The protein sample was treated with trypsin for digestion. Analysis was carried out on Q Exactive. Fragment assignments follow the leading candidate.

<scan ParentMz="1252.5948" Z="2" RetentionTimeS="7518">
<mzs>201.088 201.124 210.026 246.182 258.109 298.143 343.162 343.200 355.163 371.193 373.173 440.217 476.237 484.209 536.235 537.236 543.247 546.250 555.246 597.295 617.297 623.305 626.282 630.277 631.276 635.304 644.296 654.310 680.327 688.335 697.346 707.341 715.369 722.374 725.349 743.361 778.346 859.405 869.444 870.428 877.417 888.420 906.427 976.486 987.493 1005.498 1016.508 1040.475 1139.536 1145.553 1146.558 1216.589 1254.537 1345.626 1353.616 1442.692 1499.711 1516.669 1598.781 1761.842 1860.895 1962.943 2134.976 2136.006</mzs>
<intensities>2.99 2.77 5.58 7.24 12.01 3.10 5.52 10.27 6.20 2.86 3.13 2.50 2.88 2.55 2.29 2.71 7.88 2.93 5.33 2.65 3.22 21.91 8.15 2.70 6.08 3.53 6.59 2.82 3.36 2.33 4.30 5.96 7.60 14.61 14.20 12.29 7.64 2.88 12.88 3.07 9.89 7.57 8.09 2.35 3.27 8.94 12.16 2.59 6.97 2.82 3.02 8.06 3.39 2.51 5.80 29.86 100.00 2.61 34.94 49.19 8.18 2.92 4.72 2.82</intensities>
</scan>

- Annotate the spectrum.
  {"b2": 201.088, "internal-TV": 201.124, "y2": 246.182, "b3": 258.109, "internal-PEA": 298.143, "internal-GIGD": 343.162, "y3-18": 343.200, "internal-GPEA": 355.163, "b4": 371.193, "internal-GDTV": 373.173, "y4": 476.237, "b6": 543.247, "y5": 623.305, "b7-18": 626.282, "b7": 644.296, "a8": 715.369, "y6": 722.374, "b8-18": 725.349, "b8": 743.361, "y7": 869.444, "b9-18": 888.420, "b9": 906.427, "b10-18": 987.493, "b10": 1005.498, "y8": 1016.508, "y9": 1145.553, "y9 13C": 1146.558, "y10": 1216.589, "y11": 1345.626, "y12": 1442.692, "y13": 1499.711, "y14": 1598.781, "y15": 1761.842, "y16": 1860.895}

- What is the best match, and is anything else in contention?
  AEGIGDTVYVGPEAEFFVFDDVK
Probability correct: 99%